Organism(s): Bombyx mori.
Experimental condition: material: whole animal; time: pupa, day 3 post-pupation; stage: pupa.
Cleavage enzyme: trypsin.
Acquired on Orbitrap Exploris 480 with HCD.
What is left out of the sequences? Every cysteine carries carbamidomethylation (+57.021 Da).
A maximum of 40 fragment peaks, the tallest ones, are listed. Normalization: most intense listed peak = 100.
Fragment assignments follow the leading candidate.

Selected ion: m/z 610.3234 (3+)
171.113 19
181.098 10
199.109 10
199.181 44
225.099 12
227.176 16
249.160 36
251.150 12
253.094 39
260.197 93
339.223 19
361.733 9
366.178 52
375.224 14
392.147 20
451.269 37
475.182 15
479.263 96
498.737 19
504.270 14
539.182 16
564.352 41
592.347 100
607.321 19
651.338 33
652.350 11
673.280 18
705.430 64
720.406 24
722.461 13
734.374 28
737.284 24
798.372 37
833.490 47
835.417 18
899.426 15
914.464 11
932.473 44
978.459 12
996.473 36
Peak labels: 171.11: internal PT-CO, 181.10: internal PT-H2O, 199.11: internal PT, 199.18: a2, 225.10: internal DH-CO, 227.18: b2, 251.15: internal HI, 253.09: internal DH, 260.20: y2, 366.18: internal LDH, 375.22: y3, 392.15: internal FED, 451.27: a4, 479.26: b4, 498.74: y8(2+), 504.27: y4, 539.18: internal M(ox)FED, 564.35: a5, 592.35: b5, 651.34: y5, 705.43: b6, 734.37: y6-CH4SO, 737.28: internal PTM(ox)FED, 798.37: y6, 833.49: b7, 835.42: y7-CH4SO, 899.43: y7, 932.47: y8-CH4SO, 978.46: y8-H2O, 996.47: y8
Peptide: LLDHILQPTM(ox)FEDIK - 0.99
Precursor mass error: +2.3 ppm